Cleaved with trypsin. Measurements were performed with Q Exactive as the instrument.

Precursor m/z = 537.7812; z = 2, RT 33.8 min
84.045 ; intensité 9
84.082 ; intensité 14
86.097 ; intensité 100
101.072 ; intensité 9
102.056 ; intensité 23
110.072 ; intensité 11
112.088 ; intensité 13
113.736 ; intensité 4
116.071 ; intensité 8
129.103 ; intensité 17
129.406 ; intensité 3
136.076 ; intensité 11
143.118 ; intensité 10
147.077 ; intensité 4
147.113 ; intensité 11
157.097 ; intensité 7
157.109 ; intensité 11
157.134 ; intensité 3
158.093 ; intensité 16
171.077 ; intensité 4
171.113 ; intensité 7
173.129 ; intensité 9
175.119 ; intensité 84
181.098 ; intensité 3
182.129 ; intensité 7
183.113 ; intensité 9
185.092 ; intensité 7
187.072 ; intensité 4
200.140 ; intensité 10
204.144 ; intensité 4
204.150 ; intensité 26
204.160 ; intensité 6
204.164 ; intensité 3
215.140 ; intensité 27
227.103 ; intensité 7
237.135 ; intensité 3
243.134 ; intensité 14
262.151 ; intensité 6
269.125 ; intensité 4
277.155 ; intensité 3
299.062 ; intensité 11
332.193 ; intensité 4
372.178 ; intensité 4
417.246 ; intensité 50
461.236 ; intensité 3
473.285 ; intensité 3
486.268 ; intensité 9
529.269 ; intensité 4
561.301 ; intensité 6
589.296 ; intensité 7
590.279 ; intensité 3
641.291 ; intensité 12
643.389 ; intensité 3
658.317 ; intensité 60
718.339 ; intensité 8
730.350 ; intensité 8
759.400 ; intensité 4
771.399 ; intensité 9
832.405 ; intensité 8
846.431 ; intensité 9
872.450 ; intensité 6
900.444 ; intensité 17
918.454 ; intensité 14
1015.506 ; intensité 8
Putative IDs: {"RSLEGDIER": 0.99}
Formula: C43H75N15O17 | Mass error: +1.2 ppm | Explained intensity: 62% | Backbone bonds with an ion: 6 of 8
Ions assigned:
- imm. E-18, 84.05
- imm. L/I, 86.10
- imm. E, 102.06
- imm. R-17, 112.09
- y1-18, 157.11
- y1-17, 158.09
- y1, 175.12
- int(EG), 187.07
- int(LE-28), 215.14
- int(LE), 243.13
- y3, 417.25
- b4, 486.27
- parent-17^2, 529.27
- y5, 589.30
- b6-17, 641.29
- b6, 658.32
- y6, 718.34
- b7, 771.40
- a8, 872.45
- b8, 900.44
- y8, 918.45